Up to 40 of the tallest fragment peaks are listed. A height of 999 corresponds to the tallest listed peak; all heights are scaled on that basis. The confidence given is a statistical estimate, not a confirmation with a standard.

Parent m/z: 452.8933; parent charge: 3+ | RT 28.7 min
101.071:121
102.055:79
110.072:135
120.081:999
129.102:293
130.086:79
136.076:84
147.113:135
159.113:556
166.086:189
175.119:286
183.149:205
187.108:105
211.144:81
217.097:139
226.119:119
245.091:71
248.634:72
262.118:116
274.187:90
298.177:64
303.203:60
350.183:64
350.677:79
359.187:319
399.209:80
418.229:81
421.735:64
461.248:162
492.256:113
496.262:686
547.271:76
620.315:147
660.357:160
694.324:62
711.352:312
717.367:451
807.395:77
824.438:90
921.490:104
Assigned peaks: 175.119 is y1 +R, 399.209 is y3 +SH, 496.262 is y4 +P, 248.634 is y4²⁺, 711.352 is y6 +SQ, 824.438 is y7 +L, 921.490 is y8 +P, 461.248 is y8²⁺, 262.118 is b2 +FN, 694.324 is y6-NH3, 245.091 is b2-NH3, 183.149 is int. PL-CO, 211.144 is int. PL, 226.119 is int. QP, 298.177 is int. SPL, 101.071 is imm(Q), 110.072 is imm(H), 120.081 is imm(F)
Top candidate: FNSSPLSQPSHR
Estimated probability: 99%
Modifications: none
Chemical formula: C58H89N19O19
Calculated monoisotopic mass: 1355.6582 Da
Precursor error: -0.1 ppm
Matched intensity: 52%
Cleavages seen: 7 of 11
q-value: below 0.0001
Observed mass: 1355.658 Da

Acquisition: Organism: Drosophila melanogaster. Proteins were digested with trypsin. Data were collected with HCD fragmentation on Q Exactive.